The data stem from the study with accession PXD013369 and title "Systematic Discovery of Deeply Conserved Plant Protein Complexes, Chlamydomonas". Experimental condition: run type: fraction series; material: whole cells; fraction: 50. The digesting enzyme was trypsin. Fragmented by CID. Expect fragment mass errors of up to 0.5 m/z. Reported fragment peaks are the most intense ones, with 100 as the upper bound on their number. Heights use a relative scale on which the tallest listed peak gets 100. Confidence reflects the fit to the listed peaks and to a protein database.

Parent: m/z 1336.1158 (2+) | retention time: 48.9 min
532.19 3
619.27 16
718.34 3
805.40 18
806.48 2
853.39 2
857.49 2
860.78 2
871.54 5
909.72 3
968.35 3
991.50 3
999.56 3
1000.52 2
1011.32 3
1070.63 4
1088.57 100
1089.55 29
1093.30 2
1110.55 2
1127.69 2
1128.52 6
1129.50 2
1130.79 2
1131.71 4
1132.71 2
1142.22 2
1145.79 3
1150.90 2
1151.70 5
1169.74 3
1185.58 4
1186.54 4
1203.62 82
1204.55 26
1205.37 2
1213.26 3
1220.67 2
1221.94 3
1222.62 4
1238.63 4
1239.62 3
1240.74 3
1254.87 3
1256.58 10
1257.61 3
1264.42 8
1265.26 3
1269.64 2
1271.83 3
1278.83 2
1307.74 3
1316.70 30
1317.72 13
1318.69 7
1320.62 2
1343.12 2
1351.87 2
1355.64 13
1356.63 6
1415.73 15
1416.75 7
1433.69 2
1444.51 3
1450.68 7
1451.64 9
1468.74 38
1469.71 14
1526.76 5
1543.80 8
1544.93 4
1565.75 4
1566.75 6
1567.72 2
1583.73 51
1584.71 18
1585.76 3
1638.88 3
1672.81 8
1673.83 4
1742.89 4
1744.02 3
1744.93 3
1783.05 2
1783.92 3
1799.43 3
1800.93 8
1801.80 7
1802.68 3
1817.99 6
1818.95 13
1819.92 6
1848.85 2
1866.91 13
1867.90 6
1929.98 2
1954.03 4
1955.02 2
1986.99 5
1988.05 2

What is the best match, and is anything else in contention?
VEAAQEGGEQEQVIDPWSVSGGADGR
Certainty: 0.99

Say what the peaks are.
532.19 y6, 619.27 y7, 718.34 y8, 805.40 y9, 806.48 y9 13C, 853.39 b9-H2O, 871.54 b9, 991.50 y10, 999.56 b10, 1000.52 b10 13C, 1070.63 y11-H2O, 1088.57 y11, 1089.55 y11 13C, 1110.55 b11-H2O, 1128.52 b11, 1129.50 b11 13C, 1185.58 y12-H2O, 1203.62 y12, 1204.55 y12 13C, 1238.63 b12-H2O, 1256.58 b12, 1257.61 b12 13C, 1316.70 y13, 1317.72 y13 13C, 1355.64 b13, 1356.63 b13 13C, 1415.73 y14, 1416.75 y14 13C, 1450.68 b14-H2O, 1451.64 b14-NH3, 1468.74 b14, 1469.71 b14 13C, 1526.76 y15-NH3, 1543.80 y15, 1544.93 y15 13C, 1565.75 b15-H2O, 1566.75 b15-NH3, 1567.72 b15-NH3 13C, 1583.73 b15, 1584.71 b15 13C, 1672.81 y16, 1673.83 y16 13C, 1800.93 y17, 1801.80 y17 13C, 1848.85 b17-H2O, 1866.91 b17, 1867.90 b17 13C, 1929.98 y18, 1954.03 b18, 1955.02 b18 13C, 1986.99 y19, 1988.05 y19 13C

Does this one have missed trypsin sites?
No missed cleavages.

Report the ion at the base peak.
The peak at m/z 1088.57 comes from y11, that is, the last 11 residues (PWSVSGGADGR), charge 1+.

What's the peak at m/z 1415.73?
The ion y14 accounts for m/z 1415.73: the last 14 residues (VIDPWSVSGGADGR), charge 1+.